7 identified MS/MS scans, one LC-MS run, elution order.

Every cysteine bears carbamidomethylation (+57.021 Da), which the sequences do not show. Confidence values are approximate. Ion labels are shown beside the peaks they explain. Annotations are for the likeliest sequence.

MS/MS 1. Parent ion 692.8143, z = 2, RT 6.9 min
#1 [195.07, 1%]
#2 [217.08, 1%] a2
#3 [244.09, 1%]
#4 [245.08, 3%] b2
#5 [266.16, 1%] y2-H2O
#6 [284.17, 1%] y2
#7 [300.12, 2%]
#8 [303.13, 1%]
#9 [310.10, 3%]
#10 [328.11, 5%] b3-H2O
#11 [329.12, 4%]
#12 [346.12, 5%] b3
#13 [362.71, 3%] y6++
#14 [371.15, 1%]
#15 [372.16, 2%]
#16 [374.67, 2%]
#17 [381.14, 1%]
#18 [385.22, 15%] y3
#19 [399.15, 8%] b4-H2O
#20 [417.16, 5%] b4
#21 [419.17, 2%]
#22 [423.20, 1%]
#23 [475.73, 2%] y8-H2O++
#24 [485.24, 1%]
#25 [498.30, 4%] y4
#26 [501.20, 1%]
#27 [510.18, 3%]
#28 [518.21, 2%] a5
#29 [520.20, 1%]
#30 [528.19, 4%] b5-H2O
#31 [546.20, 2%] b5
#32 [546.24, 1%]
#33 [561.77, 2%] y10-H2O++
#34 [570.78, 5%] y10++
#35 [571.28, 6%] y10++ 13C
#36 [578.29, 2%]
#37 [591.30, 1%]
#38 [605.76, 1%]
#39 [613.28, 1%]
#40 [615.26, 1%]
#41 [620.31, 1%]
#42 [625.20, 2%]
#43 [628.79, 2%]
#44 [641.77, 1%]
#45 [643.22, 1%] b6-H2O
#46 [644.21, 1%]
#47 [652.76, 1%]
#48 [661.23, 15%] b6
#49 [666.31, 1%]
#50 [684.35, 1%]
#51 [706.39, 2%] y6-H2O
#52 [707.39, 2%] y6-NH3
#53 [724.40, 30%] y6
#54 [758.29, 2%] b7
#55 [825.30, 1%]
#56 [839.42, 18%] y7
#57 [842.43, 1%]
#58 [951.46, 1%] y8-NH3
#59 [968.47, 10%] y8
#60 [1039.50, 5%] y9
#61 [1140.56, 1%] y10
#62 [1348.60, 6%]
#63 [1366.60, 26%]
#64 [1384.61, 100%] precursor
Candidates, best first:
1) EDTAEDPEITHK (very high)

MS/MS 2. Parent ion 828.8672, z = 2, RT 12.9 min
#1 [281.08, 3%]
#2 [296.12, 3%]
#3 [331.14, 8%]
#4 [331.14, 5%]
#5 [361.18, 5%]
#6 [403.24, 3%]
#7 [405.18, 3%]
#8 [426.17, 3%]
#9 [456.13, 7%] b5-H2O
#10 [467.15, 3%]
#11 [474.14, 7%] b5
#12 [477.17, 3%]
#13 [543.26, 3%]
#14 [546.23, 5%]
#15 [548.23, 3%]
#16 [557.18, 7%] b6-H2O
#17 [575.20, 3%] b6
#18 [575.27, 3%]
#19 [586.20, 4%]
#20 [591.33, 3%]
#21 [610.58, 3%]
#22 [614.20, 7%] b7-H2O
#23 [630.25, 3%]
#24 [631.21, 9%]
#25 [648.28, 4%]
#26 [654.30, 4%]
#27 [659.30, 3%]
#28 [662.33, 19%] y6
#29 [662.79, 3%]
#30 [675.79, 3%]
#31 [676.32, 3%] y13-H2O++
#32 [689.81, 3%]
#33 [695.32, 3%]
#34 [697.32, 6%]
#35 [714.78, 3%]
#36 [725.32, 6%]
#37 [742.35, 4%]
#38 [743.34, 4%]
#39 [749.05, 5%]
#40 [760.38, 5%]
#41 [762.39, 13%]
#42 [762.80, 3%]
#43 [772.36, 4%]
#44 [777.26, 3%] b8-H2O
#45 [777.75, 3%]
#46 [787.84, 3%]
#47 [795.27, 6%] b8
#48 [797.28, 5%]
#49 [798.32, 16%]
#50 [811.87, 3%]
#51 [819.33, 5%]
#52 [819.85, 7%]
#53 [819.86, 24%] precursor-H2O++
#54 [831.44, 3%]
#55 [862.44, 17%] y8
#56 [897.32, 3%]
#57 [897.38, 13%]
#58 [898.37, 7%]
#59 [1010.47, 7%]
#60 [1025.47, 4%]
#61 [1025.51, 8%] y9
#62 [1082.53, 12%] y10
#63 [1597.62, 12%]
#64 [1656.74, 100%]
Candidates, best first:
1) GDDGETGYTVSEDALK (high)

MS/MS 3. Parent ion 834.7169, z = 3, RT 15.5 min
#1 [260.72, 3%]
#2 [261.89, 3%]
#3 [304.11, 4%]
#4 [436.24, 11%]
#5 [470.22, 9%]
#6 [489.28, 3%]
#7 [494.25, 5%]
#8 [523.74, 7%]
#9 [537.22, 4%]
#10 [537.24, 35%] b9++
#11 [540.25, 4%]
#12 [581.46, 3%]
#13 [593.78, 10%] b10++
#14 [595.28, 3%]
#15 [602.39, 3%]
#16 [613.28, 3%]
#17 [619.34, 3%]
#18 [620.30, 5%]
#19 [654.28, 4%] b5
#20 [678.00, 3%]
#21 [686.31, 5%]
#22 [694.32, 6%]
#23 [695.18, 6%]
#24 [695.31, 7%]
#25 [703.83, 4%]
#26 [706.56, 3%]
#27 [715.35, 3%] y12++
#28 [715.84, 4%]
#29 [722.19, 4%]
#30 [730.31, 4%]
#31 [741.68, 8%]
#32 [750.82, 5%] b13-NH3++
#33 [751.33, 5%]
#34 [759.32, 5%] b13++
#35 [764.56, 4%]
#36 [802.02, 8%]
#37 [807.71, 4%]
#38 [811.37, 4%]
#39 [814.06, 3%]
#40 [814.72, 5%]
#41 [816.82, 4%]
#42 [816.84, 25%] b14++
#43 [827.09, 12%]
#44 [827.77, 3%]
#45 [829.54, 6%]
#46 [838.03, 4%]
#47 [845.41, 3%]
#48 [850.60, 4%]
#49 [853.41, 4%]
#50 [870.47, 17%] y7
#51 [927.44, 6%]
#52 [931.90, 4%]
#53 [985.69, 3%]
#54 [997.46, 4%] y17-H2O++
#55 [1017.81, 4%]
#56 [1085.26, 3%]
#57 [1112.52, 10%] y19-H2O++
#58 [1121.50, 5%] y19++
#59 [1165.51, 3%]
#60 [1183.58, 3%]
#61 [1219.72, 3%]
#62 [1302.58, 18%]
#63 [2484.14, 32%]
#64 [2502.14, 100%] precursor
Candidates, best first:
1) M[Oxidation]LTEYHNPAIDSEDPDQELIR (high)

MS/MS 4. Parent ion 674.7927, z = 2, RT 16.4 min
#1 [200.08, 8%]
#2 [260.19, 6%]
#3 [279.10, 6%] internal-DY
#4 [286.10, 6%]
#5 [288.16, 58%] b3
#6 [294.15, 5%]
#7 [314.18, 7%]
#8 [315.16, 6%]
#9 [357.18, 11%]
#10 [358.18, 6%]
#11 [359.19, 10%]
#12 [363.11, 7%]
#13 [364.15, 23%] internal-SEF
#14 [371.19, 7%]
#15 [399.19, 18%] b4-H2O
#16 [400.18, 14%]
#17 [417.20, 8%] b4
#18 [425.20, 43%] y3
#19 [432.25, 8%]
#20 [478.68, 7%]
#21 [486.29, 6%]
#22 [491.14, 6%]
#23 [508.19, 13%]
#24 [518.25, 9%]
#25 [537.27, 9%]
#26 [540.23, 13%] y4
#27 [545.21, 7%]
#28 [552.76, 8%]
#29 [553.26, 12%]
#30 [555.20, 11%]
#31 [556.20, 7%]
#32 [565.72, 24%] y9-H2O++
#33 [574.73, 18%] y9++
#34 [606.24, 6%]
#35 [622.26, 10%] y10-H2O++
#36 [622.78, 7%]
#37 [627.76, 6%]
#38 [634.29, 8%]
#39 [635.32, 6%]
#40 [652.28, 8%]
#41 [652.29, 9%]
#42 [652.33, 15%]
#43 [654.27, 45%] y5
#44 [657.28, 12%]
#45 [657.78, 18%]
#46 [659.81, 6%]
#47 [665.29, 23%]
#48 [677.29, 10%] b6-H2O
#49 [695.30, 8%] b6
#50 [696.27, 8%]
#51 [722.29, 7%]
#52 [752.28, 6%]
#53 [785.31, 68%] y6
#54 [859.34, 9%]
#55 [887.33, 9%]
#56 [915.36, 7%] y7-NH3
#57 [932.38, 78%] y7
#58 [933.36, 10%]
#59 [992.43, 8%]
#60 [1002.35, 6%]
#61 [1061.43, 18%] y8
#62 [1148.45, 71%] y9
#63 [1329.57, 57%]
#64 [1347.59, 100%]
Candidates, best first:
1) SLSEFMNDYDK (high)

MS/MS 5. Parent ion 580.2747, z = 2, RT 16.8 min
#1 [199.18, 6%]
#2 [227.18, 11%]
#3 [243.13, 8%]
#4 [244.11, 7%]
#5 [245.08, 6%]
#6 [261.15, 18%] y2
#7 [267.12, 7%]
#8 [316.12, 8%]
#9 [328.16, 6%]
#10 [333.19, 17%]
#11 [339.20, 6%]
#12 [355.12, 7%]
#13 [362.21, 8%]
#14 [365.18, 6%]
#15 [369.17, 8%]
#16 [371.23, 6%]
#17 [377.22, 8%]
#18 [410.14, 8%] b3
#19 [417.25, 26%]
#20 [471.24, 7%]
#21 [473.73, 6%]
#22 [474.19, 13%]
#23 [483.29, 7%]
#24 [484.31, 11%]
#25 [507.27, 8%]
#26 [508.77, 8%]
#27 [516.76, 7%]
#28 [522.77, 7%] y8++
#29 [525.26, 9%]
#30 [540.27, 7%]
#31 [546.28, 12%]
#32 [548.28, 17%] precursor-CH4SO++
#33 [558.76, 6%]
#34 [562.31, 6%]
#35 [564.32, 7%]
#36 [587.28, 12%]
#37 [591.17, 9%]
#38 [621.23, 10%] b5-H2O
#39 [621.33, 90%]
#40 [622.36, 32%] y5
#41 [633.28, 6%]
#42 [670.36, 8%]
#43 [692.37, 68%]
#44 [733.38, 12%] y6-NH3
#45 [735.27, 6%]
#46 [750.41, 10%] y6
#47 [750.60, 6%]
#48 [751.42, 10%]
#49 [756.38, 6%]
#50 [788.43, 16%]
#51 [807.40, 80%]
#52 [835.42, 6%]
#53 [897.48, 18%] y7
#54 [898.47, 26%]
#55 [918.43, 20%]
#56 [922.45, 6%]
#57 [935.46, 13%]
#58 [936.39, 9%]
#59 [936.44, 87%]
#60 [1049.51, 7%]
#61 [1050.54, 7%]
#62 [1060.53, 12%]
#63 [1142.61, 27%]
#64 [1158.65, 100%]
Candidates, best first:
1) DM[Oxidation]FQTFLNK (high)

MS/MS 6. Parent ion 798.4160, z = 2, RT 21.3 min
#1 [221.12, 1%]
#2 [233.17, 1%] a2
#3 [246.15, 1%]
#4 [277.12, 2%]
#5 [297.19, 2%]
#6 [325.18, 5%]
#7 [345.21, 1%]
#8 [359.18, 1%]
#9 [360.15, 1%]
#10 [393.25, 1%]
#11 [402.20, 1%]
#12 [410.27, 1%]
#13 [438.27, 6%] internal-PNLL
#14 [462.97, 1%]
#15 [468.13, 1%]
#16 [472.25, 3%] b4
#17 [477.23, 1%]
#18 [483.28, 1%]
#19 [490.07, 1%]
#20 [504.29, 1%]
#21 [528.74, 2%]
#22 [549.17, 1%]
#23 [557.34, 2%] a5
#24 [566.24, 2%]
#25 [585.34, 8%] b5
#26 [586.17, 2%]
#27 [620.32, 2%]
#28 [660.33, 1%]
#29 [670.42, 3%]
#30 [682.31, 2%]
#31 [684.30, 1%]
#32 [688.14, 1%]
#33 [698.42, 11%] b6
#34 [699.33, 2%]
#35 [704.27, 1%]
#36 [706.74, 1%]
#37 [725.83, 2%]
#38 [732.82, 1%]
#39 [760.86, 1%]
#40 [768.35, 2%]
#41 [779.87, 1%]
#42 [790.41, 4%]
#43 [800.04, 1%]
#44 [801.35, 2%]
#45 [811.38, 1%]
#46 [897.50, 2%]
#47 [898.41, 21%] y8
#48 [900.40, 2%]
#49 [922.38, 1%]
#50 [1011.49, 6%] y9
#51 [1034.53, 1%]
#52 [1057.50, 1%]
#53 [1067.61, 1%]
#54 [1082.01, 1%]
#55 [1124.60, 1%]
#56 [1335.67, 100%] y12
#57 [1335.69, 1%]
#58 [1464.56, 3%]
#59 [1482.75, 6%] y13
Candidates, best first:
1) LFPNLLPSTYESSK (high)

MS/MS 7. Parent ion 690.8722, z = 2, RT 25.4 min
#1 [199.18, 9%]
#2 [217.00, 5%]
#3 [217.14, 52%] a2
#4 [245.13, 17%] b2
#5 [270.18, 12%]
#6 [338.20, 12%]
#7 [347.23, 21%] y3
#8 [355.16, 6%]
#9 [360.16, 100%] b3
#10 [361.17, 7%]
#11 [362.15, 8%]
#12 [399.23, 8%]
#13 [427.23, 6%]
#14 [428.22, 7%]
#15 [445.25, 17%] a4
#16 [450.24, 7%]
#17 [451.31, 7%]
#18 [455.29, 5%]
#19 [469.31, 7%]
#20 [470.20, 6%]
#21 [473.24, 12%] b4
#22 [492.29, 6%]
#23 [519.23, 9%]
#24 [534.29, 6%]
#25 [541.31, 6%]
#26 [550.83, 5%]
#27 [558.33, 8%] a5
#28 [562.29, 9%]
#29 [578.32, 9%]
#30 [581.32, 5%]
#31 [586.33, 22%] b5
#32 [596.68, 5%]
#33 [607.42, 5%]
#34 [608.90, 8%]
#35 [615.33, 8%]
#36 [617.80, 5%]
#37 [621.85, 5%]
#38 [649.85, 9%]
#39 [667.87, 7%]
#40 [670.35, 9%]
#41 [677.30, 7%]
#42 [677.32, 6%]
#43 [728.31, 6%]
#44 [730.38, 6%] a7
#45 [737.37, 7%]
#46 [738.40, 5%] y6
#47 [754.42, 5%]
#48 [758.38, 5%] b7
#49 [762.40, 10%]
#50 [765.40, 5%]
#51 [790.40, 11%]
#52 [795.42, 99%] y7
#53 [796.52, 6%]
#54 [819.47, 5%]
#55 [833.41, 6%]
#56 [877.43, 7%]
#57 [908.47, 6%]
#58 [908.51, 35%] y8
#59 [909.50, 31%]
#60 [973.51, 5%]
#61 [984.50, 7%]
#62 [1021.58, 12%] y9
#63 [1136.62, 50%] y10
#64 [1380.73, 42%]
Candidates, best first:
1) MLDILGDYLSIK (very high)

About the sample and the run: Species: Saccharomyces cerevisiae. Vacuoles were isolated from wild-type and vps35 deletion Saccharomyces cerevisiae grown to stationary phase and analysed by label-free proteomics. The aim was to identify retromer cargoes that accumulate in vacuoles when the retromer subunit Vps35 is missing. Enzymatic digestion was performed using trypsin. Spectra were acquired on timsTOF Pro.